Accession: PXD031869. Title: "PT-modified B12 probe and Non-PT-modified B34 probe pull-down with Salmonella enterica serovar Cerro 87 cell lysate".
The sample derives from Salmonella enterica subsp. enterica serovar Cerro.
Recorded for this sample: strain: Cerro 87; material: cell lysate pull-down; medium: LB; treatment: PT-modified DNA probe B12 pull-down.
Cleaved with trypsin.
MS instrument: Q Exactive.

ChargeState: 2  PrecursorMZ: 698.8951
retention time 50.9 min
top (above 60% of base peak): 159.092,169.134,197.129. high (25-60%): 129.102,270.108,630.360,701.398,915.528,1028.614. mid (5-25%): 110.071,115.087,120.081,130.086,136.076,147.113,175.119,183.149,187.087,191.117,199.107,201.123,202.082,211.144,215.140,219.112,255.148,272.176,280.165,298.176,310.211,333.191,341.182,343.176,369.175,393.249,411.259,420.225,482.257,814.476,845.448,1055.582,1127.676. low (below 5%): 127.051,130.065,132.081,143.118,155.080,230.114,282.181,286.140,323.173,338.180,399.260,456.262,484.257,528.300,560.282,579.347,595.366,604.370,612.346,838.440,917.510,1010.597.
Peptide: GDPVLTLAPLSWK
Probability: 0.99
Monoisotopic mass: 1395.7762 Da | Precursor error: -0.4 ppm | Matched intensity: 78% | Bond coverage: 9 of 12 | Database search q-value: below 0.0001 | Residues whose order the peaks leave open: G1-P3, P9-L10
What each peak is: 129.102 [y1-H2O] | 130.086 [y1-NH3] | 147.113 [y1] | 159.092 [Imm-W] | 169.134 [int(PV-CO)] | 183.149 [int(PL-CO)] | 197.129 [int(PV)] | 201.123 [int(LS)] | 211.144 [int(PL)] | 215.140 [int(LT)] | 270.108 [b3] | 280.165 [int(PLS-H2O)] | 282.181 [int(LAP)] | 298.176 [int(PLS)] | 310.211 [int(PVL)] | 333.191 [y2] | 341.182 [a4] | 369.175 [b4] | 399.260 [int(LTLA)] | 411.259 [int(PVLT)] | 420.225 [y3] | 482.257 [b5] | 484.257 [int(PLSW)] | 612.346 [y5-H2O] | 630.360 [y5] | 701.398 [y6] | 814.476 [y7] | 915.528 [y8] | 1010.597 [y9-H2O] | 1028.614 [y9] | 1127.676 [y10]